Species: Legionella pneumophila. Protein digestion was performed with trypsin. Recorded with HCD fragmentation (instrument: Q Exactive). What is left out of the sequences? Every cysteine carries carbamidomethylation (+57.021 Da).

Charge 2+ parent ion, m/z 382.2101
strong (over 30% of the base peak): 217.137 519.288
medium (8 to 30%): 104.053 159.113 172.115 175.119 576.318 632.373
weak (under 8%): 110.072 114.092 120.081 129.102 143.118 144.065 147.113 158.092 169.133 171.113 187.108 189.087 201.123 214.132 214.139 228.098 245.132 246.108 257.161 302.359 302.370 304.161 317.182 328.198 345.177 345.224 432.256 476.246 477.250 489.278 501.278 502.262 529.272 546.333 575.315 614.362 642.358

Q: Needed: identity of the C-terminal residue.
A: Arginine [R].

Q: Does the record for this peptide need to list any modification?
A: None.

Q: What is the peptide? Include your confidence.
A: MISSAVR
How sure: firm, 99%

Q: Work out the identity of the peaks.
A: 519.288 is y5, 217.137 is a2, 104.053 is imm(M), 632.373 is y6, 175.119 is y1, 245.132 is b2, 432.256 is y4, 257.161 is y2-NH3, 501.278 is y5-H2O, 614.362 is y6-H2O, 143.118 is AV-CO internal, 246.108 is SSA internal, 502.262 is y5-NH3, 228.098 is SSA-H2O internal, 345.224 is y3, 345.177 is SSAV internal, 158.092 is y1-NH3, 328.198 is y3-NH3, 201.123 is IS internal, 171.113 is AV internal

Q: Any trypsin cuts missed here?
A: There are none.

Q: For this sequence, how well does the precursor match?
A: The m/z calculates to 382.2102, so the error is -0.2 ppm.

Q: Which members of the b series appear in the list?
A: b2.

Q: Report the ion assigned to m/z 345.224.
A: The peak at m/z 345.224 comes from y3, that is, the last 3 residues (AVR), charge 1+.